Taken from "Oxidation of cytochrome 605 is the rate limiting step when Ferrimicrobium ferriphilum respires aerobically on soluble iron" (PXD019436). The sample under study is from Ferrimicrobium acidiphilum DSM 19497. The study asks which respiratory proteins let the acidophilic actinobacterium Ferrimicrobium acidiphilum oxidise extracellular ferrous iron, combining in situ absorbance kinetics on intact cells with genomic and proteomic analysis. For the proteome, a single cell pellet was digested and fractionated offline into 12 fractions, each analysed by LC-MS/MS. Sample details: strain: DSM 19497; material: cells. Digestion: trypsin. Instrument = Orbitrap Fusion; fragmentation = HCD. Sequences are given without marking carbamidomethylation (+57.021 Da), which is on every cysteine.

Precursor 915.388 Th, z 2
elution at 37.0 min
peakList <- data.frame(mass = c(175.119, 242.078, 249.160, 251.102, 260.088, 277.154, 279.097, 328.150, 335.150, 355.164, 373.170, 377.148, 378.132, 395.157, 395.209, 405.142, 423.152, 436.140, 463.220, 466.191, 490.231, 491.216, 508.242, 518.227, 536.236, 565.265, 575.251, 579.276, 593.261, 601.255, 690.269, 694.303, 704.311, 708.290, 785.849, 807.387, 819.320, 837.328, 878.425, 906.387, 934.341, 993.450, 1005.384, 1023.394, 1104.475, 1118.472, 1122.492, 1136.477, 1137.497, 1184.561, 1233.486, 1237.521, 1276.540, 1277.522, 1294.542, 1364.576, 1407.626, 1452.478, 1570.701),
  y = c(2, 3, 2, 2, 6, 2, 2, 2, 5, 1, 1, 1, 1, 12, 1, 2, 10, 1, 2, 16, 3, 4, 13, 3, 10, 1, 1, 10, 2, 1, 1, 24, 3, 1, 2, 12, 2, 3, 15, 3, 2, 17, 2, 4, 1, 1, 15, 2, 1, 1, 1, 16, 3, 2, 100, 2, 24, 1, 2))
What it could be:
* GSDYLGDQ(deam)DAIDIMCR - firm
Mods: deamidation on Q8
Monoisotopic mass: 1828.7608 Da
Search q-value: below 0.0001
From protein: Succinate dehydrogenase flavoprotein subunit (sdhA, A0A0D8FVX5)
Organism: Ferrimicrobium acidiphilum
Observed mass: 1828.761 Da
Labelled peaks:
  175.12 y(1) +R
  335.15 y(2) +C
  466.19 y(3) +M
  579.28 y(4) +I
  694.30 y(5) +D
  807.39 y(6) +I
  878.43 y(7) +A
  993.45 y(8) +D
  1122.49 y(9) +Q(deam)
  1237.52 y(10) +D
  1294.54 y(11) +G
  1407.63 y(12) +L
  704.31 y(12)++
  1570.70 y(13) +Y
  785.85 y(13)++
  260.09 b(3) +GSD
  423.15 b(4) +Y
  536.24 b(5) +L
  593.26 b(6) +G
  708.29 b(7) +D
  837.33 b(8) +Q(deam)
  1023.39 b(10) +DA
  1136.48 b(11) +I
  1364.58 b(13) +DI
  1104.48 y(9)-H2O
  1276.54 y(11)-H2O
  1277.52 y(11)-NH3
  242.08 b(3)-H2O
  405.14 b(4)-H2O
  518.23 b(5)-H2O
  575.25 b(6)-H2O
  690.27 b(7)-H2O
  819.32 b(8)-H2O
  934.34 b(9)-H2O
  1005.38 b(10)-H2O
  1118.47 b(11)-H2O
  1233.49 b(12)-H2O
  395.16 a(4)
  508.24 a(5)
  565.27 a(6)
  906.39 parent-H2O++
  249.16 YL-CO internal
  251.10 DY-CO internal
  277.15 YL internal
  279.10 DY internal